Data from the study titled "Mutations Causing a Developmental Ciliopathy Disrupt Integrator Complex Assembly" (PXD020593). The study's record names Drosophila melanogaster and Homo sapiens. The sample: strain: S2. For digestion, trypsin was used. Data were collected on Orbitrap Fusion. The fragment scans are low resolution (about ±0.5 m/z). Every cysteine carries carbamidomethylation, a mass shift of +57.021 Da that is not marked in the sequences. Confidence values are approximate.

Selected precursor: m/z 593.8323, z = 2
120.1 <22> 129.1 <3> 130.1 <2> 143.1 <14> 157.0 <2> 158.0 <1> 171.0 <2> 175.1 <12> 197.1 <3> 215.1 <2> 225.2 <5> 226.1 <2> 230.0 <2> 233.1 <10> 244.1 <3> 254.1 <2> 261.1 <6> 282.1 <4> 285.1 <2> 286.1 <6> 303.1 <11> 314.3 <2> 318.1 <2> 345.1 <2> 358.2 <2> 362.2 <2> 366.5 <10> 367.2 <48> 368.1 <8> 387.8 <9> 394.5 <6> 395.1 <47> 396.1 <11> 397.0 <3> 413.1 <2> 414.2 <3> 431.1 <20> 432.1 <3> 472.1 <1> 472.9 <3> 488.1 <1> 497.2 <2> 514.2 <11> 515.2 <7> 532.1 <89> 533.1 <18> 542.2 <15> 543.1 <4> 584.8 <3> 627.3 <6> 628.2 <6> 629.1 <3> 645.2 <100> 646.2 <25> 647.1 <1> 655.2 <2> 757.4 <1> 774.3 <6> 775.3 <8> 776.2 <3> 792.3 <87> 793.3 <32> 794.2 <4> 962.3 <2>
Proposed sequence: [-17.0265]-QLGLFLTQQR
Certainty: 0.99
Modifications: cyclisation to pyroglutamate on the N-terminus
Molecular formula: C54H87N15O15
Calculated monoisotopic mass: 1185.6506 Da
Error: -0.5 ppm
Cleavages seen: 8 of 9
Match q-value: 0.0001
Measured neutral mass: 1185.650 Da
Peak assignments:
  175.1 y1
  303.1 y2
  431.1 y3
  532.1 y4
  645.2 y5
  792.3 y6
  962.3 y8
  225.2 b2
  282.1 b3
  395.1 b4
  542.2 b5
  285.1 y2-H2O
  286.1 y2-NH3
  413.1 y3-H2O
  414.2 y3-NH3
  628.2 y5-NH3
  774.3 y6-H2O
  775.3 y6-NH3
  387.8 y6-H2O++
  197.1 a2
  254.1 a3
  367.2 a4
  514.2 y4-H2O or a5
  584.8 prec-H2O++
  120.1 immonium F
  396.1 b4 M+1
  432.1 y3 M+1
  533.1 y4 M+1
  543.1 b5 M+1
  629.1 y5-NH3 M+1
  646.2 y5 M+1
  776.2 y6-NH3 M+1
  793.3 y6 M+1